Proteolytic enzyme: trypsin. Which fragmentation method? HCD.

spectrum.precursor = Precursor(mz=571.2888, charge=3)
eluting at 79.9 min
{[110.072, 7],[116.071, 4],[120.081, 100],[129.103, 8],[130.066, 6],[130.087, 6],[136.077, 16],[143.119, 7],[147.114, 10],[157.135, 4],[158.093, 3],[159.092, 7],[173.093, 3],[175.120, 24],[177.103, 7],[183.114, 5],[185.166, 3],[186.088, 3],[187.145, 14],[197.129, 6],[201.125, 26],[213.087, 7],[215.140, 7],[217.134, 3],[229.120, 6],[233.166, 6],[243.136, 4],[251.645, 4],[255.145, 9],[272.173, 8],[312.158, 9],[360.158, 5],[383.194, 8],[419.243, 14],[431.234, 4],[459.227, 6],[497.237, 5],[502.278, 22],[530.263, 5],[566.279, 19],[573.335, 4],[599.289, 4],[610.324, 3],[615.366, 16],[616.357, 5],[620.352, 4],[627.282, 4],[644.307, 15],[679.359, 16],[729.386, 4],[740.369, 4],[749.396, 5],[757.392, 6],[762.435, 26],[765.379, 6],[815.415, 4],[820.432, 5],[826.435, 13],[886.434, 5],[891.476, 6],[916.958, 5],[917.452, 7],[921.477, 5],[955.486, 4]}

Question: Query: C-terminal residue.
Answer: Arginine, R.

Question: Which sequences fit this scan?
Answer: FPDVANLEFLM[+15.9949]FPR
Confidence: confident, 99%

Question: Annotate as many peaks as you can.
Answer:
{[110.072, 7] [?],[116.071, 4] [?],[120.081, 100] [imm. F],[129.103, 8] [?],[130.066, 6] [?],[130.087, 6] [?],[136.077, 16] [?],[143.119, 7] [?],[147.114, 10] [?],[157.135, 4] [?],[158.093, 3] [y1-NH3],[159.092, 7] [?],[173.093, 3] [?],[175.120, 24] [y1],[177.103, 7] [?],[183.114, 5] [?],[185.166, 3] [?],[186.088, 3] [AN internal],[187.145, 14] [?],[197.129, 6] [?],[201.125, 26] [?],[213.087, 7] [PD internal],[215.140, 7] [LE-CO internal],[217.134, 3] [a2],[229.120, 6] [?],[233.166, 6] [?],[243.136, 4] [LE internal],[251.645, 4] [?],[255.145, 9] [y2-NH3],[272.173, 8] [y2],[312.158, 9] [PDV internal],[360.158, 5] [b3],[383.194, 8] [PDVA internal],[419.243, 14] [y3],[431.234, 4] [a4],[459.227, 6] [b4],[497.237, 5] [PDVAN internal],[502.278, 22] [y4-CH4SO],[530.263, 5] [b5],[566.279, 19] [y4],[573.335, 4] [?],[599.289, 4] [?],[610.324, 3] [PDVANL internal],[615.366, 16] [y5-CH4SO],[616.357, 5] [?],[620.352, 4] [?],[627.282, 4] [b6-NH3],[644.307, 15] [b6],[679.359, 16] [y5],[729.386, 4] [?],[740.369, 4] [b7-NH3],[749.396, 5] [?],[757.392, 6] [b7],[762.435, 26] [y6-CH4SO],[765.379, 6] [?],[815.415, 4] [?],[820.432, 5] [?],[826.435, 13] [y6],[886.434, 5] [b8],[891.476, 6] [y7-CH4SO],[916.958, 5] [?],[917.452, 7] [?],[921.477, 5] [?],[955.486, 4] [?]}